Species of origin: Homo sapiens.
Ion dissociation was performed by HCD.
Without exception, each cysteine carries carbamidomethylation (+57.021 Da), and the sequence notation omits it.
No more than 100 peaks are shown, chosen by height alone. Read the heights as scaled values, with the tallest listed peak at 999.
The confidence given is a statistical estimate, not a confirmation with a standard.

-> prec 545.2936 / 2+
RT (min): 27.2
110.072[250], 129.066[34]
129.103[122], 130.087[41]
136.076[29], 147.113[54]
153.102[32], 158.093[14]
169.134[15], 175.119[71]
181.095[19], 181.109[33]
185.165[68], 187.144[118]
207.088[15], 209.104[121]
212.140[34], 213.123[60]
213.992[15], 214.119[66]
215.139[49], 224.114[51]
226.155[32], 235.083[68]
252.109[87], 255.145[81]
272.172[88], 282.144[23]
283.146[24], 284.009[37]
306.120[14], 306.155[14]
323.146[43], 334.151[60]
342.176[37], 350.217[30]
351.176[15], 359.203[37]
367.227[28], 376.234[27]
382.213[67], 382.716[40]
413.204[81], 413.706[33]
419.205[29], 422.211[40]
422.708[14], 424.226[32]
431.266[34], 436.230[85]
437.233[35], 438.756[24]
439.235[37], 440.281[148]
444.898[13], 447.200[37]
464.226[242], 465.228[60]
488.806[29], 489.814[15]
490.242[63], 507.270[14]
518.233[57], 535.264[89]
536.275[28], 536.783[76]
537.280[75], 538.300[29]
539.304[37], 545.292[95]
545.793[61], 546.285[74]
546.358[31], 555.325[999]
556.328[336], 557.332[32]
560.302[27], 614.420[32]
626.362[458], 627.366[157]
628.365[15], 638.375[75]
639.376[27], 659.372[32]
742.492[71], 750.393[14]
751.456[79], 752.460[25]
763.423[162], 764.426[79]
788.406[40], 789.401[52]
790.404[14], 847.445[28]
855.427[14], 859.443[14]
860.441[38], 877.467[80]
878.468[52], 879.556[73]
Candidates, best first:
1) [Acetyl]-AVNHAPVSPR, 0.99
Chemical formula: C47H76N16O14; Organism: Homo sapiens; Neutral mass: 1088.573 Da; Order not shown by the fragments: A1-V2, P6-V7
Peak assignments: 110.072 [immonium H], 158.093 [y1-NH3+], 175.119 [y1+], 181.109 [internal HA-CO], 209.104 [internal HA], 213.123 [b2+], 214.119 [internal VN], 224.114 [internal NH-CO], 252.109 [internal NH], 255.145 [y2-NH3+], 272.172 [y2+], 306.155 [internal HAP], 323.146 [internal NHA], 342.176 [y3-NH3+], 351.176 [internal VNH], 359.203 [y3+], 382.213 [y7++], 382.716 [y7++ M+1], 436.230 [a4+], 437.233 [a4+ M+1], 439.235 [y8++], 447.200 [b4-NH3+], 464.226 [b4+], 465.228 [b4+ M+1], 507.270 [a5+], 518.233 [b5-NH3+], 535.264 [b5+], 536.783 [precursor-NH3++], 537.280 [precursor-NH3++ M+1], 538.300 [y5-NH3+], 545.292 [precursor++], 545.793 [precursor++ M+1], 555.325 [y5+], 556.328 [y5+ M+1], 557.332 [y5+ M+2], 626.362 [y6+], 627.366 [y6+ M+1], 628.365 [y6+ M+2], 763.423 [y7+], 764.426 [y7+ M+1], 860.441 [y8-NH3+], 877.467 [y8+], 878.468 [y8+ M+1]